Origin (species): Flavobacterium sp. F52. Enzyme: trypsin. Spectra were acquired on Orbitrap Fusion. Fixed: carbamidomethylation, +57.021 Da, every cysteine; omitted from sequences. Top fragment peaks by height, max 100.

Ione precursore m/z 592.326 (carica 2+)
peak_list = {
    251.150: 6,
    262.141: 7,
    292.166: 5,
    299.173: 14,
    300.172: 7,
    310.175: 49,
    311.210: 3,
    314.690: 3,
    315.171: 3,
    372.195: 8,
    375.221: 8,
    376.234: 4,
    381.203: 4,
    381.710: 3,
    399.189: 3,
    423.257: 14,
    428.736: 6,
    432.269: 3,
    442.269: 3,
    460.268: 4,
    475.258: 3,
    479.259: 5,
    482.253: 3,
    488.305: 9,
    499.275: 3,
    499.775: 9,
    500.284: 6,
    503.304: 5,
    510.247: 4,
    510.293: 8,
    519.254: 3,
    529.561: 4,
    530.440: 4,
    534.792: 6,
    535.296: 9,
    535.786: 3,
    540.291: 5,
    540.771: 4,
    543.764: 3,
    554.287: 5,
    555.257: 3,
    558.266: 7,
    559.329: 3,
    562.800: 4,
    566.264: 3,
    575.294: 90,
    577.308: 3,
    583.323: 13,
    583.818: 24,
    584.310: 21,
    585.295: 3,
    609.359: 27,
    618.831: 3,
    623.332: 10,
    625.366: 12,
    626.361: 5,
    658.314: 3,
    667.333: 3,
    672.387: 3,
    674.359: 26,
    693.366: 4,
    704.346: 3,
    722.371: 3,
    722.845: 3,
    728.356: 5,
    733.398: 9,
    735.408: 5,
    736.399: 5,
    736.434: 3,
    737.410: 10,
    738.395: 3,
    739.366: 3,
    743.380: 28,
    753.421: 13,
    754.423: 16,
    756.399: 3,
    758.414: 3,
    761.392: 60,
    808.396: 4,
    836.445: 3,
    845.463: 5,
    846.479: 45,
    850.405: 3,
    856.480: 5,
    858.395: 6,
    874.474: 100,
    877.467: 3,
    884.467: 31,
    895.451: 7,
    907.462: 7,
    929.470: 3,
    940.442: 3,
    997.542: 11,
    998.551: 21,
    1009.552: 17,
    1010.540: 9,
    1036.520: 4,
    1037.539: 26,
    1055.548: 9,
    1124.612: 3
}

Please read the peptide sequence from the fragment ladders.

The precursor has m/z 592.326 and charge 2+, which gives a neutral mass of 1182.637 Da.

y ions read from the C-terminal end; the starting point is water plus a proton (19.018):
y2 310.175: +291.157 = a gap that may be K + Y (this step gives no order)
y3 423.257: +113.082 = L/I
y4 510.293: +87.036 = S
y5 609.359: +99.066 = V
Step from the final y ion to the whole peptide (MH+): 574.29 = unidentified residues

b series, N-terminal residue first, counted from a proton (1.007):
b ion 460.268: +459.261 = unidentified residues
b ion 575.294: +115.026 = D
b ion 674.359: +99.065 = V
b ion 761.392: +87.033 = S
b ion 874.474: +113.082 = L/I
b ion 1037.539: +163.065 = Y
Remaining mass between the last b ion and MH+ - H2O: 128.10 = K

What the steps support is {459.261}DVSLYK; they leave the rest open. Any L could be I.

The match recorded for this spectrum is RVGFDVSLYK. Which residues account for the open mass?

459.261 Da is RVGF, whose residues add up to 459.259.
Total: 1182.640 Da calculated, 1182.637 Da from the precursor.

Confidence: 99%
Fragment ions:
  310.175 y2
  423.257 y3
  510.293 y4
  609.359 y5
  460.268 b4
  575.294 b5
  674.359 b6
  761.392 b7
  381.203 b7²⁺
  874.474 b8
  1037.539 b9
  292.166 y2-H2O
  558.266 b5-NH3
  743.380 b7-H2O
  372.195 b7-H2O²⁺
  428.736 b8-H2O²⁺
  432.269 a4
  733.398 a7
  846.479 a8
  583.323 precursor-H2O²⁺
  583.818 precursor-NH3²⁺